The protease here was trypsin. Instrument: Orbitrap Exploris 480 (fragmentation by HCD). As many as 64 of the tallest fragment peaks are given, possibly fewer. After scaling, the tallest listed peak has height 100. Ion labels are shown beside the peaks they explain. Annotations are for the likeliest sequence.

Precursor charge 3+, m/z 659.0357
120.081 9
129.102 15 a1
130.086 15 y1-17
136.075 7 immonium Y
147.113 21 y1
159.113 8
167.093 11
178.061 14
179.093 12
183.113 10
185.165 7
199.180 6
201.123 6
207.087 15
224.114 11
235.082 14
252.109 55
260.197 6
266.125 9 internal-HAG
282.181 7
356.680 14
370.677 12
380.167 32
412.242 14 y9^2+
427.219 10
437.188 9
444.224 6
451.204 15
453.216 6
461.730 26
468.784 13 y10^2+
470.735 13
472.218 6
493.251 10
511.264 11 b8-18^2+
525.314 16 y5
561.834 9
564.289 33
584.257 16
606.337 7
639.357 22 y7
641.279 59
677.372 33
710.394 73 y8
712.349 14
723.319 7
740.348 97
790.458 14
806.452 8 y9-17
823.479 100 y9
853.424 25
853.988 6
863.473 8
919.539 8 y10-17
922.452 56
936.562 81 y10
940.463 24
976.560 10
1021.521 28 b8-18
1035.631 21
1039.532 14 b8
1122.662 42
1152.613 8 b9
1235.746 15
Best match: [+57.0215]-VLYLHNNQLLAGGLHAGK - outside chance; else VLYLH[+57.0215]NNQLLAGGLHAGK - outside chance
Measured neutral mass: 1974.085 Da